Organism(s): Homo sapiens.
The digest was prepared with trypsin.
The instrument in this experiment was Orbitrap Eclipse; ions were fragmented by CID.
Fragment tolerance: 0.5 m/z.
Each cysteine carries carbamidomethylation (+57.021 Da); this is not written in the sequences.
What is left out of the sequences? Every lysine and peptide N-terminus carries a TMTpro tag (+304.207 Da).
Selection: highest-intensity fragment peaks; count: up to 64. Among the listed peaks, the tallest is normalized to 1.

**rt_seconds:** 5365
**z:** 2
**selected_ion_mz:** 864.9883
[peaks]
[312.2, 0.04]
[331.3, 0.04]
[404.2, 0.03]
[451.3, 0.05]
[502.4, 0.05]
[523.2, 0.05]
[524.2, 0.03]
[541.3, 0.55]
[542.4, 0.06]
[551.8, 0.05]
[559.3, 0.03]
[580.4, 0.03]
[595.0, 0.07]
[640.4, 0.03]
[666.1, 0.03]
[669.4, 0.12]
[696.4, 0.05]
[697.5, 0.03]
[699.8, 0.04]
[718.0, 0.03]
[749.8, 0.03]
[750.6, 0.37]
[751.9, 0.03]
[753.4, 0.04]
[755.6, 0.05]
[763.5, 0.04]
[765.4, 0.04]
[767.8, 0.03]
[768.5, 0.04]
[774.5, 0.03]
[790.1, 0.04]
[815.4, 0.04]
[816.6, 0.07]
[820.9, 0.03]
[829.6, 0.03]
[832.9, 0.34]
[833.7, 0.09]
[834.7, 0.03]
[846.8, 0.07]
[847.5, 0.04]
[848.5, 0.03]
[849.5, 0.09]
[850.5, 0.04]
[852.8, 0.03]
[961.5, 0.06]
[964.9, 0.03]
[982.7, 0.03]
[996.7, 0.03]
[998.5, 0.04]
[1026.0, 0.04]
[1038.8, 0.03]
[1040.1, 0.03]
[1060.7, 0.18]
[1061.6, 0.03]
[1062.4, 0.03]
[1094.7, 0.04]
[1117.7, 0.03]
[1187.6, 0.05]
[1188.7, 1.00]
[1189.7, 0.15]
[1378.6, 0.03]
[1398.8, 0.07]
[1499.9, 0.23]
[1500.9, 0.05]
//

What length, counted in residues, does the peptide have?
The peptide is 14 residues long.

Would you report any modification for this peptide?
Nope.

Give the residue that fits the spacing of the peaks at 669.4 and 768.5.
A residue mass of 99.1, that of valine (V), matches the observed gap of 99.1.

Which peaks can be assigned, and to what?
331.3 y3, 541.3 y5, 669.4 y7, 768.5 y8, 982.7 y10, 961.5 b6, 1060.7 b7, 1117.7 b8, 1188.7 b9, 1398.8 b11, 1499.9 b12, 523.2 y5-H2O, 849.5 y9-H2O, 542.4 y5 isotope, 1061.6 b7 isotope, 1189.7 b9 isotope, 1500.9 b12 isotope

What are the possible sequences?
DTIIDVVGAPLTPN
Conf.: 99%

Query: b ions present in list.
b6, b7, b8, b9, b11 and b12.